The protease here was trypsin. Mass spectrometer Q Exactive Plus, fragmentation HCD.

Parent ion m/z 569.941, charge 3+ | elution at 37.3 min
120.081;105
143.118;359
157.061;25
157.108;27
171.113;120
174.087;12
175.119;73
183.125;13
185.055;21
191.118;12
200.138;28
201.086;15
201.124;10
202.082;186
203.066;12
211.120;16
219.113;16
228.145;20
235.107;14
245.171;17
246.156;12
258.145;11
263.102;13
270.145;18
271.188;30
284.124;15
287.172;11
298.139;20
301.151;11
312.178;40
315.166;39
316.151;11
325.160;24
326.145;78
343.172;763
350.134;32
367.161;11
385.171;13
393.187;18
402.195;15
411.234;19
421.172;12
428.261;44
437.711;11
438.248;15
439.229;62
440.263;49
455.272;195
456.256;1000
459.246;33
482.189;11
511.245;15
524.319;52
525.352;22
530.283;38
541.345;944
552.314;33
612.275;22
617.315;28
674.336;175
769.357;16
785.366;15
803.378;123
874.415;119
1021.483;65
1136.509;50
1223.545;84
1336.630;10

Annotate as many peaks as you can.
143.118,a2
674.336,y6
803.378,y7
171.113,b2
874.415,y8
120.081,immonium F
1223.545,y11
175.119,y1
1021.483,y9
1136.509,y10
312.178,y2
315.166,internal SNL
530.283,y4
459.246,y3
350.134,internal SDF
617.315,y5
157.108,y1-H2O
612.275,y11++
298.139,internal LSD-H2O
393.187,y7-H2O++
769.357,y14++
785.366,y7-H2O
402.195,y7++
511.245,y9++
421.172,internal SDFA
301.151,internal VSN
437.711,y8++
316.151,internal LSD
258.145,b3
1336.630,y12

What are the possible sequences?
AVSNLSDFAEGSAFHR
Chance of being right: 0.99

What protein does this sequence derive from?
2-oxoglutarate dehydrogenase E1 component (sucA, A0A0H3C4B5), residues 829 to 844.

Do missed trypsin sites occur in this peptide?
No missed sites.

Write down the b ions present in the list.
b2 and b3.

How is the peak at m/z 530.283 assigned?
The identity of the m/z 530.283 peak is y4: the last 4 residues (AFHR), charge 1+.